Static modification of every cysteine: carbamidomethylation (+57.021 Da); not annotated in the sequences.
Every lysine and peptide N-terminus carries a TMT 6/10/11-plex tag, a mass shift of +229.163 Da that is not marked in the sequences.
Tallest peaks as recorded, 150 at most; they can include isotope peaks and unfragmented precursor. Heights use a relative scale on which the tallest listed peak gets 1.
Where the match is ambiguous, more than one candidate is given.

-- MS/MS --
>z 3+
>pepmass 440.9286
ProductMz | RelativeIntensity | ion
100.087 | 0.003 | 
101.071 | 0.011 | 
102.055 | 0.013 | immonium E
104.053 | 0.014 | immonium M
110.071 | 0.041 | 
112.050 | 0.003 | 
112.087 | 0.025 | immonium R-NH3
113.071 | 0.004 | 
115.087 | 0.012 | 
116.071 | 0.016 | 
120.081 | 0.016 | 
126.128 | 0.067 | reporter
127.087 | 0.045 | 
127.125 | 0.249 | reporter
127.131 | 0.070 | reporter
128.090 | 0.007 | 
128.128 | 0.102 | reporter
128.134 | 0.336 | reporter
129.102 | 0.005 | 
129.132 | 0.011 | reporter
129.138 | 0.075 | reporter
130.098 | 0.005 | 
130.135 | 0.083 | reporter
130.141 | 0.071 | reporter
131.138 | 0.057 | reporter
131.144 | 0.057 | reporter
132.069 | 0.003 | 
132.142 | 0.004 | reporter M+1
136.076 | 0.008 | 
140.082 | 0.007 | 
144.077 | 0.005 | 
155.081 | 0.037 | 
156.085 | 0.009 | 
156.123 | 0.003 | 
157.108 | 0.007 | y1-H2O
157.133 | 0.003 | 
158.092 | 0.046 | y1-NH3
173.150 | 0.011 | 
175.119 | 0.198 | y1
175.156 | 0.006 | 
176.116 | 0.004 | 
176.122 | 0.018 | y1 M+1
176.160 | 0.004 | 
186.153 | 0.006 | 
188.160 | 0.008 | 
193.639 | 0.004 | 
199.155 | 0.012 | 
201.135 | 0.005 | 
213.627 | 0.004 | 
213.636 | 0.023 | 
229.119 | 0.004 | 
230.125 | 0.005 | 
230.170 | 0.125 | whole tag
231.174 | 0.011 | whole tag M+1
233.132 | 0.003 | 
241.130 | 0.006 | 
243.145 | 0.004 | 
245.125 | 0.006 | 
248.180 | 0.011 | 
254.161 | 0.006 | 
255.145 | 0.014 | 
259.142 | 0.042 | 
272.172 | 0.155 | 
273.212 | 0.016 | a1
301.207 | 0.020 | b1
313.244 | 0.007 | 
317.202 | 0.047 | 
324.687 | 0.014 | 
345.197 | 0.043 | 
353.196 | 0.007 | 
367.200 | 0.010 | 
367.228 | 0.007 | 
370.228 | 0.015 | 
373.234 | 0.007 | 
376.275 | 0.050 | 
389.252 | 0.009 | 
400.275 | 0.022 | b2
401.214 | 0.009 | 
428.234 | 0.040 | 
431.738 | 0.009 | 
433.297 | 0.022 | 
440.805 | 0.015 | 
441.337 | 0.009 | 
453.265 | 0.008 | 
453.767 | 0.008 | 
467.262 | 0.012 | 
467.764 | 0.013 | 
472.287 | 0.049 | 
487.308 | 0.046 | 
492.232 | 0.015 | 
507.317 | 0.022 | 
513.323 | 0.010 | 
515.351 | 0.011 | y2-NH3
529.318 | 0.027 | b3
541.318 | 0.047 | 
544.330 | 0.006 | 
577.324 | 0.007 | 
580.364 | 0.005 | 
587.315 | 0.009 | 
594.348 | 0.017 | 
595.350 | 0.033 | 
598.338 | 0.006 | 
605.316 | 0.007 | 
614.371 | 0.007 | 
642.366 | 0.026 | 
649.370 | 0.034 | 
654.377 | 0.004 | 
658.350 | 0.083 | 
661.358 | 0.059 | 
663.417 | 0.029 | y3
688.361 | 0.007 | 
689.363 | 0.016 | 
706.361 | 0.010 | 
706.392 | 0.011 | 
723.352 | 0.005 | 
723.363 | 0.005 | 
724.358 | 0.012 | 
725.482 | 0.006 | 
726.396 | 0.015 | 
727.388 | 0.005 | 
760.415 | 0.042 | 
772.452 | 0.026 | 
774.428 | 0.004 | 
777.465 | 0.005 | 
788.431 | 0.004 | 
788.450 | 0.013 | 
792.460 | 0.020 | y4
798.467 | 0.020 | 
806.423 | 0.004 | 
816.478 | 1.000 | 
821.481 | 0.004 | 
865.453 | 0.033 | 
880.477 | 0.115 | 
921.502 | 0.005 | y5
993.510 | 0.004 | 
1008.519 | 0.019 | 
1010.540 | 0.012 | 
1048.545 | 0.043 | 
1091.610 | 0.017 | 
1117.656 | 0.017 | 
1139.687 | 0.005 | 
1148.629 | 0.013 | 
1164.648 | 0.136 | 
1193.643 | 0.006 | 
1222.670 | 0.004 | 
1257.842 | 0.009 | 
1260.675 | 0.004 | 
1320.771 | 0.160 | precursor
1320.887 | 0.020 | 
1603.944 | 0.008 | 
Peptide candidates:
  AVEEMKR (strong)
Formula: C51[13C]8H103N13[15N]2O16S | Calculated mass: 1319.7637 Da | Explained intensity: 38% | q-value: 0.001 | Precursor neutral mass: 1319.764 Da

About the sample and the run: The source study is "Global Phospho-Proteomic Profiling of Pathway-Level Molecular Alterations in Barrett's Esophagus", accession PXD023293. Organism(s): Homo sapiens. Biopsies lysed in 8 M urea, homogenized, reduced/alkylated, trypsin digested, TMT-11plex labelled and pooled; offline reverse-phase fractionation (discovery cohort); TiO2 phosphopeptide enrichment; Easy nLC 1200 nanoflow LC on Q Exactive HF-X, HCD; MaxQuant search. Sample conditions: material: esophageal biopsy; multiplexed: Barrett's esophagus, paired adjacent normal and non-Barrett's control biopsies. The digesting enzyme was trypsin. Acquisition instrument: Q Exactive HF-X. Where isotope peaks gave a fragment's charge, it was converted to its singly charged m/z.